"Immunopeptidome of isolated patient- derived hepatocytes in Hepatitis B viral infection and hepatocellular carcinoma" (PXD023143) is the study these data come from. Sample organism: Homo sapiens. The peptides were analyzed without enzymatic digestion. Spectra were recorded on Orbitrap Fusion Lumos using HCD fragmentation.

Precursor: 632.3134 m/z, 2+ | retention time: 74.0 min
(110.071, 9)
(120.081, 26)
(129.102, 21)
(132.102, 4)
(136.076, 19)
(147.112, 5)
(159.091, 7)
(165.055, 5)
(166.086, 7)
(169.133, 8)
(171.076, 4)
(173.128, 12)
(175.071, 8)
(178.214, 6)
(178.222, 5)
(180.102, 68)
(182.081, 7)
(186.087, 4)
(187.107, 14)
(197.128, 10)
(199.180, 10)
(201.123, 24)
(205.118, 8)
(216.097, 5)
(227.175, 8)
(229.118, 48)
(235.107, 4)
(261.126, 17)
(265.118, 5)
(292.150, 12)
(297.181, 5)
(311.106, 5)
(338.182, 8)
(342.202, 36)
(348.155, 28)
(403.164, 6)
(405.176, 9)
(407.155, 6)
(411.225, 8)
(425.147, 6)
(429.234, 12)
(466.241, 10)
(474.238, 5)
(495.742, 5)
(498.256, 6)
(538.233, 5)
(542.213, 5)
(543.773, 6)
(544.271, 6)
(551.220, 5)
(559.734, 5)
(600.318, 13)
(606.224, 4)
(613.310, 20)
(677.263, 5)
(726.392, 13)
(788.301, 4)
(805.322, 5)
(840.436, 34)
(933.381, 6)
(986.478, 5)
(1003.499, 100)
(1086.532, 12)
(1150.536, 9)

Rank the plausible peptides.
1. IM(ox)YNLFQRY | near certain, 99%

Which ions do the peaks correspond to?
120.08 [Imm-F], 136.08 [Imm-Y], 182.08 [y1], 197.13 [b2-64], 261.13 [b2], 338.18 [y2], 425.15 [int(M(ox)YN)], 466.24 [y3], 474.24 [b4-64], 538.23 [b4], 600.32 [p-64^2], 613.31 [y4], 726.39 [y5], 840.44 [y6], 986.48 [y7-17], 1003.50 [y7], 1086.53 [y8-64], 1150.54 [y8]

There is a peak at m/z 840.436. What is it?
The ion observed at m/z 840.436 is y6. It represents the last 6 residues (NLFQRY), charge 1+.

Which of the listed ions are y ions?
y1, y2, y3, y4, y5, y6, y7 and y8.

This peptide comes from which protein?
Unconventional myosin-X (MYO10, Q9HD67), residues 79 to 87.